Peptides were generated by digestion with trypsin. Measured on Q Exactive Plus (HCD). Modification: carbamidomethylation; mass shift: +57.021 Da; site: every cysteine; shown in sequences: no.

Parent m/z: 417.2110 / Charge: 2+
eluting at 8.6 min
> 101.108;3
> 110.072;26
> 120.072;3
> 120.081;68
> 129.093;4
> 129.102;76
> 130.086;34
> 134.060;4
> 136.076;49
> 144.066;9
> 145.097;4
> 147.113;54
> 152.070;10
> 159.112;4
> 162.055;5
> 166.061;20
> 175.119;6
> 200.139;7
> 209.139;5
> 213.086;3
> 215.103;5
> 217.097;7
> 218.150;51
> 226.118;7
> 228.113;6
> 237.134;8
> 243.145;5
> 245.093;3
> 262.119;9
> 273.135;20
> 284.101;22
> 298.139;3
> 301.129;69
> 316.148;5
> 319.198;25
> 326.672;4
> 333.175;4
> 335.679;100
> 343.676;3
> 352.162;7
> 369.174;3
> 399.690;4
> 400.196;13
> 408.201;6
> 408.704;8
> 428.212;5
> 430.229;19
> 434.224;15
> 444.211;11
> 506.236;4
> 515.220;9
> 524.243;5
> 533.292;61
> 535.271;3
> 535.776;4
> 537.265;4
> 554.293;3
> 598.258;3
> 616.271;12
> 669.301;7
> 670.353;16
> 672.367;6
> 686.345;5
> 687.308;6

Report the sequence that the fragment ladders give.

The precursor appears at m/z 417.2110 with charge 2+; its neutral mass is 832.407 Da.

With water plus a proton (19.018) as the starting point, the y ladder from the C-terminus reads:
y1 147.113: +128.095 = K
y2 218.150: +71.037 = A
y3 319.198: +101.048 = T
y4 434.224: +115.026 = D
y5 533.292: +99.068 = V
y6 670.353: +137.061 = H
From the last y ion to the whole peptide (MH+): 163.06 = Y

b series | from N-terminus | start H+ (1.007):
b2 301.129: +300.122 = a gap that fits H + Y, or N + W (order open)
b3 400.196: +99.067 = V
b4 515.220: +115.024 = D
b5 616.271: +101.051 = T
b6 687.308: +71.037 = A
What remains between the final b ion and the whole peptide (MH+, less water)? 128.10 = K

It matches YHVDTAK, which is 832.408 Da by calculation.

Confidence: 99%
Fragment assignments:
imm K: 101.108
imm H: 110.072
y1-18: 129.102
y1-17: 130.086
imm Y: 136.076
y1: 147.113
y2-18: 200.139
int HV-28: 209.139
int VD: 215.103
y2: 218.150
int HV: 237.134
a2: 273.135
int VDT-18: 298.139
b2: 301.129
int VDT: 316.148
y3: 319.198
y6-18^2+: 326.672
y6^2+: 335.679
int HVD: 352.162
b3: 400.196
y4: 434.224
b4: 515.220
y5: 533.292
b5-18: 598.258
b5: 616.271
b6-18: 669.301
y6: 670.353
b6: 687.308